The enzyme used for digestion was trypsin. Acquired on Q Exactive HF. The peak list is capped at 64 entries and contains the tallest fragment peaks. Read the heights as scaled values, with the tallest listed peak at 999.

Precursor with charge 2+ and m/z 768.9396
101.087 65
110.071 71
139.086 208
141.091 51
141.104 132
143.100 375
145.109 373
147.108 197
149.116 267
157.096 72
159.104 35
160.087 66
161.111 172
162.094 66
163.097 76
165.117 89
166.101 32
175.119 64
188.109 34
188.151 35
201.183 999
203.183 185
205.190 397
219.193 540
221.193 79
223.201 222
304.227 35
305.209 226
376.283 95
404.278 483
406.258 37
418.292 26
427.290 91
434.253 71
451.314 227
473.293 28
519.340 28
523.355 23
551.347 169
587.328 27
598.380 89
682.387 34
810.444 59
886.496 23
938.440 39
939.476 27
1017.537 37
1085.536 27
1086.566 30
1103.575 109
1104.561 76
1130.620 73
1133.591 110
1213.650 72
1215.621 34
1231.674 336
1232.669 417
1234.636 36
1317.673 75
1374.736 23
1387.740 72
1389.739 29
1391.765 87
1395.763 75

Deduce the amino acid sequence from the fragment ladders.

The neutral mass is 1535.865 Da for the 2+ precursor at m/z 768.9396.

Take water plus a proton (19.018) as the start and read the y series from the C-terminus:
y1 451.314: +432.296 = K(+304.21)
y2 598.380: +147.066 = F
y(n) 1133.591: +535.211 = an unresolved gap
Spacing between the final y ion and MH+: 403.28 = V with the terminal +304.21

Take a proton (1.007) as the start and read the b series from the N-terminus:
b1 404.278: +403.271 = V with the terminal +304.21
b2 551.347: +147.069 = F
b3 682.387: +131.040 = M
b4 810.444: +128.057 = Q
b5 939.476: +129.032 = E
Going from the last b ion to the whole peptide (MH+ minus water): 579.39 = a gap consistent with F + K(+304.21)

Match = (itraq8)-VFMQEFK(itraq8), mass (calc.) = 1535.863 Da.

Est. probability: 0.98
Fragment assignments: 451.314 -> y1, 598.380 -> y2, 1133.591 -> y6, 404.278 -> b1, 551.347 -> b2, 682.387 -> b3, 810.444 -> b4, 939.476 -> b5, 1086.566 -> b6, 376.283 -> a1, 523.355 -> a2, 305.209 -> tag ion